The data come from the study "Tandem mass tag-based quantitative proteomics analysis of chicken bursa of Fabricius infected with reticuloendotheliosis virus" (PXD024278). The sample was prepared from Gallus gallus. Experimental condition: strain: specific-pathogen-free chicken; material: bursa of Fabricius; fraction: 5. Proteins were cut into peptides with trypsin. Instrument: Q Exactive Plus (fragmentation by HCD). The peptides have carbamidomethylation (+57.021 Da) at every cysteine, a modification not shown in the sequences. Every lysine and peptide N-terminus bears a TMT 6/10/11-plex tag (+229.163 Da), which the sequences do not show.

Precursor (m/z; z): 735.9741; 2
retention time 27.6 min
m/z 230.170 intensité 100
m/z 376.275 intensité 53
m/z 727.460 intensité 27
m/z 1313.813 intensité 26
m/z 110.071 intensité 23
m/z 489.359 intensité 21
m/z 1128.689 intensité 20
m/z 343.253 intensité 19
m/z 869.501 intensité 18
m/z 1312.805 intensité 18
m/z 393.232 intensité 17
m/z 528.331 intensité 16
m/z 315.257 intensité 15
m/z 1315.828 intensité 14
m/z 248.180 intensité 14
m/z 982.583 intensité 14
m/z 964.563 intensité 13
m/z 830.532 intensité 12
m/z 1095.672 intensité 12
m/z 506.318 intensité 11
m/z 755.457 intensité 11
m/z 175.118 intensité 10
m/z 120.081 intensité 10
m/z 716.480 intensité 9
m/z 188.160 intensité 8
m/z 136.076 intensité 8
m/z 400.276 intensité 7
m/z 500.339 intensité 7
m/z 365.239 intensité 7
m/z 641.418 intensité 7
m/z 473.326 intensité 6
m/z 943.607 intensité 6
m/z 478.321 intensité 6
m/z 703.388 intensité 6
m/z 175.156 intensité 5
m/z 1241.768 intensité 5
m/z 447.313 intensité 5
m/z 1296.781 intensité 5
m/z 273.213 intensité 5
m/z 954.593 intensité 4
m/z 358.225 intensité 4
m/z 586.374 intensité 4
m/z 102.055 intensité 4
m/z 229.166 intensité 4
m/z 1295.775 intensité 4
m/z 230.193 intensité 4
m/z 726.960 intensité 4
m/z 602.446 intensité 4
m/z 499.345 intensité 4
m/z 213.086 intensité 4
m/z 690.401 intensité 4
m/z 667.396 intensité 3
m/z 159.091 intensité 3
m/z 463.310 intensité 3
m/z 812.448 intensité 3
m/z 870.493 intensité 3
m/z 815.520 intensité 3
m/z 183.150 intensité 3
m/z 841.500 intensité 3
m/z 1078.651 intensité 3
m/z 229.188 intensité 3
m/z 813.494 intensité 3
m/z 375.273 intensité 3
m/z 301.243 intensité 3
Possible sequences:
* IGQLNNIIK (prob. 99%)
Chemical formula: C61[13C]8H121N15[15N]2O17; Intensity explained: 59%; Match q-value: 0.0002; Residues whose order the peaks leave open: none
Peak assignments: 230.170 is whole tag | 376.275 is y(1) | 727.460 is precursor-NH3 2+ | 489.359 is y(2) | 1128.689 is y(8) | 343.253 is b(1) | 869.501 is b(6) | 528.331 is b(3) | 315.257 is a(1) | 982.583 is b(7) | 964.563 is b(7)-H2O | 830.532 is y(5) | 1095.672 is b(8) | 755.457 is b(5) | 716.480 is y(4) | 400.276 is b(2) | 500.339 is a(3) | 641.418 is b(4) | 943.607 is y(6) | 954.593 is a(7) | 726.960 is precursor-H2O 2+ | 602.446 is y(3) | 1078.651 is b(8)-NH3 | 813.494 is y(5)-NH3